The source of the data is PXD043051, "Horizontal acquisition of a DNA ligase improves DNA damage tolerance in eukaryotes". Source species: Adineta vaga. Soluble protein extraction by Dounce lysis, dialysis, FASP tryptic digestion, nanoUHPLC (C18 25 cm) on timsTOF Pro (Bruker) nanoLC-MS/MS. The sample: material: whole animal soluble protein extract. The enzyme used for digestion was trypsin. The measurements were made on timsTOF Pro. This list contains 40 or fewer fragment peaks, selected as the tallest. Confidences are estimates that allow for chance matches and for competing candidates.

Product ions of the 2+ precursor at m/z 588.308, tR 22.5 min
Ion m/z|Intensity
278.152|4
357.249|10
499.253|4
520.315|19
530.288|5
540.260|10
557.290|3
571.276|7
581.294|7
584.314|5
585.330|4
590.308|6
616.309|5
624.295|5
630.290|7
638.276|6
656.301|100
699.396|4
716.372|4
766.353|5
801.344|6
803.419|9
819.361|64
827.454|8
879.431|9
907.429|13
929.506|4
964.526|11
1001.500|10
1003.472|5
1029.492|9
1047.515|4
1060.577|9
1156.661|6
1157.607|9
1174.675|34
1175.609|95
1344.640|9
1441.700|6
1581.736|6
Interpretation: DRTPADYPLK
Confidence: very strong
Formula: C52H82N14O17
Calculated mass: 1174.5982 Da
Matched intensity: 60%
Cleavages seen: 5 of 9
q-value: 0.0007
Measured neutral mass: 1174.601 Da
Stretches of unproven order: R2-T3, P4-D6, P8-L9
Peaks accounted for: [(357.25, "y(3)"), (520.32, "y(4)"), (656.30, "b(6)"), (801.34, "b(7)-H2O"), (803.42, "y(7)"), (819.36, "b(7)"), (1001.50, "a(9)"), (1029.49, "b(9)"), (1060.58, "y(9)"), (1175.61, "prec")]